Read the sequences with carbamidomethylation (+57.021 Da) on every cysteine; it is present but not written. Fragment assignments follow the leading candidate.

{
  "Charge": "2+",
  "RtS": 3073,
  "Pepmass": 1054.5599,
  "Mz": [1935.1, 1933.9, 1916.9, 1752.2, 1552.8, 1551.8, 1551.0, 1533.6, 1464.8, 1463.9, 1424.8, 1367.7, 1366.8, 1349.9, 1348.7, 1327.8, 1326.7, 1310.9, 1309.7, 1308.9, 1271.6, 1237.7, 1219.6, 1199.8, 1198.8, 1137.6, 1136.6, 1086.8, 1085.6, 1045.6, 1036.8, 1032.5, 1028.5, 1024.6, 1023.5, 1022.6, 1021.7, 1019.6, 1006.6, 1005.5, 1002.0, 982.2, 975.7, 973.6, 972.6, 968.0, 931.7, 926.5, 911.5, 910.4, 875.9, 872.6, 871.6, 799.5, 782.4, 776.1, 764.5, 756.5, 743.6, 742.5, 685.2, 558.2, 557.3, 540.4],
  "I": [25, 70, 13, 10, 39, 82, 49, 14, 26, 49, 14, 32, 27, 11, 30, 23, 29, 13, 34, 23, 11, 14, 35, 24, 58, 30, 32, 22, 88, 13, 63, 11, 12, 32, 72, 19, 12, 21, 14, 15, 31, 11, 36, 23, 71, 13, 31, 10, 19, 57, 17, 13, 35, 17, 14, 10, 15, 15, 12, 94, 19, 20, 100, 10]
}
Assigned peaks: y5 at 557.3; y7 at 742.5; y8 at 871.6; y9 at 972.6; y10 at 1085.6; y11 at 1198.8; y12 at 1326.7; y13 at 1463.9; y14 at 1551.0; y14++ at 776.1; y16++ at 875.9; y18++ at 975.7; b8 at 782.4; b9 at 910.4; b10 at 1023.5; b11 at 1136.6; b12 at 1237.7; b13 at 1366.8; b15 at 1551.8; b19 at 1933.9; y12-NH3 at 1309.7; b8-H2O at 764.5; b10-H2O at 1005.5; b13-H2O at 1348.7; b19-NH3 at 1916.9; b6-H2O or y5-NH3 at 540.4; precursor-H2O++ at 1045.6; y7 iso1 at 743.6; y8 iso1 at 872.6; b9 iso1 at 911.5; y9 iso1 at 973.6; b10 iso1 at 1024.6; y10 iso1 at 1086.8; y11 iso1 at 1199.8; y12 iso1 at 1327.8; y13 iso1 at 1464.8; b15 iso1 at 1552.8; b19 iso1 at 1935.1
Peptide matches:
  SAAQSLSHQILTEGKPAVDR (99%)
Modifications: none; Intensity explained: 73%; Cleavages seen: 12 of 19; Source protein: Oligopeptidase F (NWMN_0870, A0A0H3KBV6); Residues: 532-551; Taxon: Staphylococcus aureus

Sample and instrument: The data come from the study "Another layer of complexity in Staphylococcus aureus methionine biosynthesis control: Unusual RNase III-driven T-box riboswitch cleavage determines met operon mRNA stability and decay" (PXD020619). Sample organism: Staphylococcus aureus subsp. aureus str. Newman. Recorded for this sample: strain: Newman; material: cells; medium: chemically defined medium without methionine; treatment: methionine addition after methionine deprivation; dose: 10 mM methionine; time: 60 min after methionine addition; method: Orbitrap Elite, label-free. Protease: trypsin. MS2 fragmentation method: CID. Fragment tolerance: 0.5 m/z.